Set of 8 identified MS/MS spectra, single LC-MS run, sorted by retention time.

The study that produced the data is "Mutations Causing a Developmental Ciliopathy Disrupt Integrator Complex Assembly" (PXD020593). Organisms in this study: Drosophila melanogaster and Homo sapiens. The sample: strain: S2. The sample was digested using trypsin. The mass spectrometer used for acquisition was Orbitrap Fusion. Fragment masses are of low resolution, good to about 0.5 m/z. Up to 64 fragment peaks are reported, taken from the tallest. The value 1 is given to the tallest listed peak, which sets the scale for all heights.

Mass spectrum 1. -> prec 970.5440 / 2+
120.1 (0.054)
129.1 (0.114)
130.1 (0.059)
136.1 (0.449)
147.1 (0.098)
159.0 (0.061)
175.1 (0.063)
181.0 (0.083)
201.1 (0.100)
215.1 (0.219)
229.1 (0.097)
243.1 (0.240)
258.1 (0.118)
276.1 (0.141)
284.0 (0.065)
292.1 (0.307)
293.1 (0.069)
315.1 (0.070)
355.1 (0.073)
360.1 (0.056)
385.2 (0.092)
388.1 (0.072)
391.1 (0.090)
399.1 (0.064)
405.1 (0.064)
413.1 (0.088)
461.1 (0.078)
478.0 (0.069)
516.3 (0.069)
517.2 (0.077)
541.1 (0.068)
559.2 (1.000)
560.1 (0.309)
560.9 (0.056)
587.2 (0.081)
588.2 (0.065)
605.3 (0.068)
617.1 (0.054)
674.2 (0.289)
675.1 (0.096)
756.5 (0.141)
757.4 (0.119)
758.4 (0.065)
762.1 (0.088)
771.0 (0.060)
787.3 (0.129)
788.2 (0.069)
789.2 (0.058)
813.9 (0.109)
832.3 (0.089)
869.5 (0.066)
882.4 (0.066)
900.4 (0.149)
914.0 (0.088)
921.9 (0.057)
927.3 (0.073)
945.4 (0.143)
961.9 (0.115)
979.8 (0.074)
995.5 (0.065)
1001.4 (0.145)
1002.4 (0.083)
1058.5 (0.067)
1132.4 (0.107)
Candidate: LAESGLSSHILASSVSLLR
Match confidence: 90%
Identified fragments: y(1) 175.1 | y(5) 587.2 | y(8) 832.3 | y(9) 945.4 | y(16)(2+) 813.9 | y(18)(2+) 914.0 | b(9) 882.4 | b(10) 995.5

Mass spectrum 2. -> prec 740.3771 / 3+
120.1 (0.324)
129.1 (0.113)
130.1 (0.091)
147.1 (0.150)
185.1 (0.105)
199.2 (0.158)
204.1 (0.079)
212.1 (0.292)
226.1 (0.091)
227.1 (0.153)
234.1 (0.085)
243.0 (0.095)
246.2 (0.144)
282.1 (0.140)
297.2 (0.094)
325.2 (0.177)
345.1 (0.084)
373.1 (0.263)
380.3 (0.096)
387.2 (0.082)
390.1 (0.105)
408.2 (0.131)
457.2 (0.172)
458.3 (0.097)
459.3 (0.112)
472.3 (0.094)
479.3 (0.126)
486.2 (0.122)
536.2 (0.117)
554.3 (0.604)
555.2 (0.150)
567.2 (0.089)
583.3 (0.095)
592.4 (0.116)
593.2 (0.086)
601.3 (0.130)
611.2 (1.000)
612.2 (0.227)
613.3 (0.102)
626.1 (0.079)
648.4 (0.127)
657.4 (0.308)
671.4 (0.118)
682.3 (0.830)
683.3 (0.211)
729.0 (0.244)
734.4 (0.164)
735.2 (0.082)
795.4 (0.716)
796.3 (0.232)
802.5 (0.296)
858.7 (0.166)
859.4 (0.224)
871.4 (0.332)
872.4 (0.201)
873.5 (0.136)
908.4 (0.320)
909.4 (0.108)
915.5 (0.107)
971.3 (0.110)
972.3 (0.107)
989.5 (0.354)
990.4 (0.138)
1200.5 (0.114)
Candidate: QNFLLFDMTTHPLSDNVVK
Match confidence: 98%
Identified fragments: y(1) 147.1 | y(2) 246.2 | y(3) 345.1 | y(4) 459.3 | y(8) 871.4 | y(12)(2+) 671.4 | y(13)(2+) 729.0 | y(14)(2+) 802.5 | y(15)(2+) 859.4 | y(16)(2+) 915.5 | y(17)(2+) 989.5 | b(2) 243.0 | b(3) 390.1 | y(1)-H2O 129.1 | b(2)-NH3 226.1 | b(3)-NH3 373.1 | prec-H2O(3+) 734.4 | imm(F) 120.1 | y(8) M+1 872.4

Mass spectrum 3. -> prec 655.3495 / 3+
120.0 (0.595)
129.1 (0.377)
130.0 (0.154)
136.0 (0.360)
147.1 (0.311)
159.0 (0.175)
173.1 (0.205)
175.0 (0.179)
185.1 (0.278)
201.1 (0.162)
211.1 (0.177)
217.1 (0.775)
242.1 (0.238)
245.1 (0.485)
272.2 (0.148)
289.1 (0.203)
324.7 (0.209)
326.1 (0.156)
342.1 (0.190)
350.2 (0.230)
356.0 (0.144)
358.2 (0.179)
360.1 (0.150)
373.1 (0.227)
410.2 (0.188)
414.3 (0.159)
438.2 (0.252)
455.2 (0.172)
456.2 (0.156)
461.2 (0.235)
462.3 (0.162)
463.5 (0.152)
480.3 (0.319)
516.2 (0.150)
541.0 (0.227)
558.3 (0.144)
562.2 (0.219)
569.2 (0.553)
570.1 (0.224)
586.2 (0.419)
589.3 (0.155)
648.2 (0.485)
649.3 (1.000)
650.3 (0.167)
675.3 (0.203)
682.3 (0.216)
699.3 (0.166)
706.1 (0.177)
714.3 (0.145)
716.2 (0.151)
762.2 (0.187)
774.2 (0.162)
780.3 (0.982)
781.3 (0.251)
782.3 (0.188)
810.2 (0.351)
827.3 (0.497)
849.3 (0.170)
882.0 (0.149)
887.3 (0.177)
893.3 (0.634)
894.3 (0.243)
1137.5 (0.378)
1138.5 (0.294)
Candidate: LAGNVMLQPFLMSTTAAAK
Match confidence: 99%
Identified fragments: y(1) 147.1 | y(3) 289.1 | y(4) 360.1 | y(5) 461.2 | y(6) 562.2 | y(7) 649.3 | y(8) 780.3 | y(9) 893.3 | y(11) 1137.5 | y(11)(2+) 569.2 | b(2) 185.1 | b(3) 242.1 | b(4) 356.0 | b(5) 455.2 | b(6) 586.2 | b(7) 699.3 | b(8) 827.3 | y(1)-H2O 129.1 | b(7)-NH3 682.3 | y(9)-H2O(2+) or b(5)-NH3 438.2 | imm(F) 120.0 | y(7) M+1 650.3 | y(8) M+1 781.3 | y(9) M+1 894.3 | y(11) M+1 1138.5

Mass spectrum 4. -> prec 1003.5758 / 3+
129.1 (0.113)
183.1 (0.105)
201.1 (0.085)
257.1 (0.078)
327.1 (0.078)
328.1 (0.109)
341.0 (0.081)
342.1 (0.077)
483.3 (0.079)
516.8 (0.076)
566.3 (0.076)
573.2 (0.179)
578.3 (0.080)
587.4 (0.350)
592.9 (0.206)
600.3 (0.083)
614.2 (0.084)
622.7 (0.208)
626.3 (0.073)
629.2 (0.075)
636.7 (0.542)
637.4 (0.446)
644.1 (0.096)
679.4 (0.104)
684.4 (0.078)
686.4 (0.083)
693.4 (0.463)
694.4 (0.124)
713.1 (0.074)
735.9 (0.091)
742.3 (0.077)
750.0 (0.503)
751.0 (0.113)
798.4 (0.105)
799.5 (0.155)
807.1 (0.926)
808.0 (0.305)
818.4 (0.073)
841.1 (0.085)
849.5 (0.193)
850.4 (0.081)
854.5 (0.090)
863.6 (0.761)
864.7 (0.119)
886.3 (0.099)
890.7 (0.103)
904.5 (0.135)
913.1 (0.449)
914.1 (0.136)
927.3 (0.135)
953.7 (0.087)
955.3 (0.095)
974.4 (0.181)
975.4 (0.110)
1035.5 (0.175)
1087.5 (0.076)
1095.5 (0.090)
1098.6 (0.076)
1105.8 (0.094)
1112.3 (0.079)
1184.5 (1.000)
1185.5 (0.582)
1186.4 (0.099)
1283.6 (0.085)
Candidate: KGLVIDHC[Carbamidomethyl]HLVILNIVPLGVESLVTNR
Match confidence: 90%
Identified fragments: y(7) 818.4 | y(9) 974.4 | y(11) 1184.5 | y(11)(2+) 592.9 | y(12) 1283.6 | b(6) 626.3 | b(10)(2+) 587.4 | b(11)(2+) 636.7 | b(12)(2+) 693.4 | b(13)(2+) 750.0 | b(14)(2+) 807.1 | b(15)(2+) 863.6 | b(16)(2+) 913.1 | b(18)(3+) 679.4 | b(23)(3+) 841.1 | b(15)-H2O(2+) 854.5 | a(5) 483.3 | y(11) M+1 1185.5

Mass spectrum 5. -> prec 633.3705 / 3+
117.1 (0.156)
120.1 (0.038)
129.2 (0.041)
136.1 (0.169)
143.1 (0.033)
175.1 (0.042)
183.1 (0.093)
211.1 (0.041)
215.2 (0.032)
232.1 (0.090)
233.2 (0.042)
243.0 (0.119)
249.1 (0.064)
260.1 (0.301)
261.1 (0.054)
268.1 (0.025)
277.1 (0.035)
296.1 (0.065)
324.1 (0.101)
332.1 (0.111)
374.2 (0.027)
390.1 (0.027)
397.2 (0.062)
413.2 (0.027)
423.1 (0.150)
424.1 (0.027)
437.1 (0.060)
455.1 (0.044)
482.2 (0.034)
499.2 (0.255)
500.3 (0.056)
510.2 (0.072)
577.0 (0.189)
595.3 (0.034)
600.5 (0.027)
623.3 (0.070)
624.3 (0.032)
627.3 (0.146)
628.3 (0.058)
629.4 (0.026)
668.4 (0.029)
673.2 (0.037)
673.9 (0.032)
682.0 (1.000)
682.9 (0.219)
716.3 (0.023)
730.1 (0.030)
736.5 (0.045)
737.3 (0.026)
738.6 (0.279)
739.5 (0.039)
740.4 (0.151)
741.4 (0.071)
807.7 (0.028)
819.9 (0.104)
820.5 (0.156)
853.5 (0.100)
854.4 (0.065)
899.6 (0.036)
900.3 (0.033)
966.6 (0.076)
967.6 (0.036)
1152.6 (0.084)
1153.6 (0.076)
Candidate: VC[Carbamidomethyl]YLPIGELLLKPLNR
Match confidence: 99%
Identified fragments: y(1) 175.1 | y(4) 499.2 | y(5) 627.3 | y(6) 740.4 | y(7) 853.5 | y(8) 966.6 | y(10) 1152.6 | y(10)(2+) 577.0 | y(12)(2+) 682.0 | y(13)(2+) 738.6 | y(14)(2+) 820.5 | b(2) 260.1 | b(3) 423.1 | y(4)-NH3 482.2 | b(2)-NH3 243.0 | a(2) 232.1 | imm(Y) 136.1 | b(3) M+1 424.1 | y(4) M+1 500.3 | y(5) M+1 628.3 | y(6) M+1 741.4 | y(7) M+1 854.4 | y(8) M+1 967.6 | y(10) M+1 1153.6

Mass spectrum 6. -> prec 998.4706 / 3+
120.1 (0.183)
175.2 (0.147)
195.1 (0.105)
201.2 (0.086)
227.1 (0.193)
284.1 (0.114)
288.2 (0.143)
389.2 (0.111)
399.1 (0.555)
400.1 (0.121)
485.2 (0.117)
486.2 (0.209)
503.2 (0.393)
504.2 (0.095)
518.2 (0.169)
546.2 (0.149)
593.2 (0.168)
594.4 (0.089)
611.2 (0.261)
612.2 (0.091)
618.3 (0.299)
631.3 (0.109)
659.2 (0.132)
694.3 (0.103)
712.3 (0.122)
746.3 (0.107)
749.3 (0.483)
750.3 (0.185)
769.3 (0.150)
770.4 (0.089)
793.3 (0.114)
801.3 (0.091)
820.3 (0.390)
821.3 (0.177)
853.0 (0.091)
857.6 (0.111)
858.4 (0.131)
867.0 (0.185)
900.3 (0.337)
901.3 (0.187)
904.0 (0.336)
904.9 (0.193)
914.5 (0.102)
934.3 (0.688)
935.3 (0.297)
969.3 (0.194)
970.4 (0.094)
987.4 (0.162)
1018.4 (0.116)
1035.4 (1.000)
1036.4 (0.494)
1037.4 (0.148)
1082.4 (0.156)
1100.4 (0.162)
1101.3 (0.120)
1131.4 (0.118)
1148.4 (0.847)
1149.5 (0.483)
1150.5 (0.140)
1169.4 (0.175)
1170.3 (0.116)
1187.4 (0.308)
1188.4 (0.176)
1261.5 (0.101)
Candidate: GHSDTITGMSLSPEGDFILTNAMDNTLR
Match confidence: 99%
Identified fragments: y(1) 175.2 | y(2) 288.2 | y(3) 389.2 | y(4) 503.2 | y(5) 618.3 | y(6) 749.3 | y(7) 820.3 | y(8) 934.3 | y(9) 1035.4 | y(9)(2+) 518.2 | y(10) 1148.4 | y(11) 1261.5 | y(11)(2+) 631.3 | y(16)(2+) 904.0 | b(6) 611.2 | b(7) 712.3 | b(8) 769.3 | b(9) 900.3 | b(10) 987.4 | b(11) 1100.4 | b(12) 1187.4 | b(16)(2+) 793.3 | b(17)(2+) 867.0 | y(4)-H2O 485.2 | y(4)-NH3 486.2 | y(9)-NH3 1018.4 | b(6)-H2O 593.2 | b(7)-H2O 694.3 | b(10)-H2O 969.3 | b(11)-H2O 1082.4 | b(12)-H2O 1169.4 | b(18)-H2O(2+) 914.5 | b(2) or y(3)(2+) 195.1 | imm(F) 120.1 | y(4) M+1 504.2 | b(6) M+1 612.2 | y(6) M+1 750.3 | b(8) M+1 770.4 | y(7) M+1 821.3 | b(9) M+1 901.3 | y(8) M+1 935.3 | b(10)-H2O M+1 970.4 | y(9) M+1 1036.4 | b(11) M+1 1101.3 | y(10) M+1 1149.5 | b(12)-H2O M+1 1170.3

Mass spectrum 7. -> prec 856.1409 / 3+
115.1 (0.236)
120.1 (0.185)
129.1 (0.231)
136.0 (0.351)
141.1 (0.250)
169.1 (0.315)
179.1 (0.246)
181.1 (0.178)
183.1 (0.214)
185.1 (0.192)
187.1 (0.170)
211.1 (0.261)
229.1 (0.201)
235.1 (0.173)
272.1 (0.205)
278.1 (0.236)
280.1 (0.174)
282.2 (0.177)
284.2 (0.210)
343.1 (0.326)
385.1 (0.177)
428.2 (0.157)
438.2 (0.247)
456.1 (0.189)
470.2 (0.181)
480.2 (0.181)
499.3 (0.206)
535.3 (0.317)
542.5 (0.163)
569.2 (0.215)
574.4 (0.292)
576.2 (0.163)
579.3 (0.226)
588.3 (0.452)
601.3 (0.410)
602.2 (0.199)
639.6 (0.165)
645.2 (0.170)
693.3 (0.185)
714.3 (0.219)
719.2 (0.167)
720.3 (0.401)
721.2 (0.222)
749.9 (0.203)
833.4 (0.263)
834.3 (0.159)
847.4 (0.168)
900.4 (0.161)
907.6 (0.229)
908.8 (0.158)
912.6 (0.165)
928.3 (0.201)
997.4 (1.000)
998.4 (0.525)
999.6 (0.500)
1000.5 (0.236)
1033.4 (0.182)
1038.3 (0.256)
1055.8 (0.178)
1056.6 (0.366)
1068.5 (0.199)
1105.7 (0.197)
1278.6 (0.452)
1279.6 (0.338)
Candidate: APSSLLGSPLDHLPLAPSVLPMPTR
Match confidence: 99%
Identified fragments: y(3)(2+) 187.1 | y(5) 601.3 | y(6) 714.3 | y(8) 900.4 | y(9) 997.4 | y(9)(2+) 499.3 | y(10) 1068.5 | y(10)(2+) 535.3 | y(12) 1278.6 | y(20)(2+) 1056.6 | b(2) 169.1 | b(4) 343.1 | b(5) 456.1 | b(6) 569.2 | b(11) 1038.3 | b(12)(2+) 588.3 | b(13)(2+) 645.2 | b(14)(2+) 693.3 | b(15)(2+) 749.9 | b(5)-H2O 438.2 | b(12)-H2O(2+) 579.3 | a(2) 141.1 | a(5) 428.2 | y(5) M+1 602.2 | y(9) M+1 998.4 | y(12) M+1 1279.6

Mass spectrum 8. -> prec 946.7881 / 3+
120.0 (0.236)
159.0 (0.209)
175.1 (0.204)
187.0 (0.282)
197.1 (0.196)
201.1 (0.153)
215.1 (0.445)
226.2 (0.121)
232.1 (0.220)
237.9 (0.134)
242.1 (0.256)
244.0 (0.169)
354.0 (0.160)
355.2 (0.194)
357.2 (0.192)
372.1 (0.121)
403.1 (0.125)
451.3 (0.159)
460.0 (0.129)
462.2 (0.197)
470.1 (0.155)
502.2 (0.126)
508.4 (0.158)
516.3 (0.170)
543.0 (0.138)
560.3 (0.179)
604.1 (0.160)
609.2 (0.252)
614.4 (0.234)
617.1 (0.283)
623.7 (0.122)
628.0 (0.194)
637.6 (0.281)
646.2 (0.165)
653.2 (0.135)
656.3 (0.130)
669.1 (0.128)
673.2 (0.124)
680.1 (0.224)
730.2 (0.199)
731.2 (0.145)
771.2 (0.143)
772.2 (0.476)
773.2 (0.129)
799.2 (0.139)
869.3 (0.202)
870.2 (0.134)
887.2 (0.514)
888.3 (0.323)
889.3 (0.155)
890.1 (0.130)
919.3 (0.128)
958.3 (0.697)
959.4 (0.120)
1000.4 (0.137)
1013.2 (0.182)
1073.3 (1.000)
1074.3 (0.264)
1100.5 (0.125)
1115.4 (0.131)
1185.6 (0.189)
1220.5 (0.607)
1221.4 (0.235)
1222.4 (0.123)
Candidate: VDPGTFLSASASLSATLFDADYFTEGR
Match confidence: 98%
Identified fragments: y(1) 175.1 | y(2) 232.1 | y(4) 462.2 | y(5) 609.2 | y(6) 772.2 | y(7) 887.2 | y(8) 958.3 | y(9) 1073.3 | y(10) 1220.5 | b(2) 215.1 | b(5) 470.1 | b(6) 617.1 | b(7) 730.2 | b(13)(2+) 623.7 | y(7)-H2O 869.3 | a(2) 187.0 | b(22)(2+) or b(12)-H2O 1115.4 | imm(F) 120.0 | y(6) M+1 773.2 | y(7)-H2O M+1 870.2 | y(8) M+1 959.4 | y(9) M+1 1074.3 | y(10) M+1 1221.4